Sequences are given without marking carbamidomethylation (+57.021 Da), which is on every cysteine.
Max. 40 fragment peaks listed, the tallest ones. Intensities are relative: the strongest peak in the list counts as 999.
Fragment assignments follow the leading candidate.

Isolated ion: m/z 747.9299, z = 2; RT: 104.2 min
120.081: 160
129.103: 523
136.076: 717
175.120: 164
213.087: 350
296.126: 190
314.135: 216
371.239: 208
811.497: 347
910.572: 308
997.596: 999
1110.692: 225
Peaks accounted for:
  175.120 y1 +R
  371.239 y3 +PV
  811.497 y7
  910.572 y8 +V
  997.596 y9 +S
  1110.692 y10 +L
  213.087 b2 +PD
  314.135 b3 +T
  296.126 b3-H2O
Candidate sequences:
#1 PDTALSVLDLVPVR (very strong)
Modified residues: none
Molecular formula: C67H115N17O21
Mass error: -0.1 ppm
Explained intensity: 68%
Cleavages seen: 8 of 13
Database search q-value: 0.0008
Measured neutral mass: 1493.845 Da
Peptide ends: one end was not made by the enzyme
Order not fixed by the main ion series: P1-D2, L8-V11, P12-V13

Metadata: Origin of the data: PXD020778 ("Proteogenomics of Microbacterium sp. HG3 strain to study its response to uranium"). Species of origin: Microbacterium sp. Recorded for this sample: strain: HG3. Enzymatic digestion was performed using trypsin. Spectra from Q Exactive HF.